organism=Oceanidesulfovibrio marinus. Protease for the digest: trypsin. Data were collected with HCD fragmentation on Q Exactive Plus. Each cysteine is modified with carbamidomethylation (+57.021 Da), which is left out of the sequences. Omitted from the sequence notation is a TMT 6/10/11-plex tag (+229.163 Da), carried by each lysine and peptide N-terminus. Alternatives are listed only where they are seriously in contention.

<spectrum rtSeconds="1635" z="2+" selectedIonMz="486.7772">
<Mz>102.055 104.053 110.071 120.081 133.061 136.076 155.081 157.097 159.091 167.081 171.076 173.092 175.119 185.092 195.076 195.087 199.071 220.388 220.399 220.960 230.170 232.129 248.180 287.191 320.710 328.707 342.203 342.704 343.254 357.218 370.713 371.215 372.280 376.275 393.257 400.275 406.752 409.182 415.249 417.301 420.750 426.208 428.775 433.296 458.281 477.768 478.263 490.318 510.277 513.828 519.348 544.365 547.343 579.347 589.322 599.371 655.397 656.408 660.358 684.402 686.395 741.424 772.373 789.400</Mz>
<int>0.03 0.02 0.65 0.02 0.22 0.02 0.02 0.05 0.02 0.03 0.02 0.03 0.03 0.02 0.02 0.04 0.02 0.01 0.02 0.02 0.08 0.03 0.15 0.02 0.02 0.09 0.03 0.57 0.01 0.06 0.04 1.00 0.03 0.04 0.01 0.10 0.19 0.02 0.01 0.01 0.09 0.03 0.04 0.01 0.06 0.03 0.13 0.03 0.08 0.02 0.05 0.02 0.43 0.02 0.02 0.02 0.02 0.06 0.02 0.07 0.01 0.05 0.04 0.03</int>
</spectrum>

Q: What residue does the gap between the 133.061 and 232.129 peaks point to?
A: Delta = 99.068; match: valine (V) (residue mass 99.068).

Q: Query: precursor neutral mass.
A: The expression (m/z − 1.00728) × 2 evaluates to 971.540 Da.

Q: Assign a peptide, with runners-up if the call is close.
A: GLFHGVN (0.95)

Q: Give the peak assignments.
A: 110.07: H immonium, 120.08: F immonium, 133.06: y1, 157.10: int. GV, 195.09: int. HG, 230.17: tag ion, 232.13: y2, 287.19: b1, 342.70: b4++, 371.22: b5++, 372.28: a2, 400.28: b2, 409.18: y4-NH3, 420.75: b6++, 426.21: y4, 477.77: p-H2O++, 478.26: p-NH3++, 519.35: a3, 547.34: b3, 656.41: a4, 684.40: b4, 741.42: b5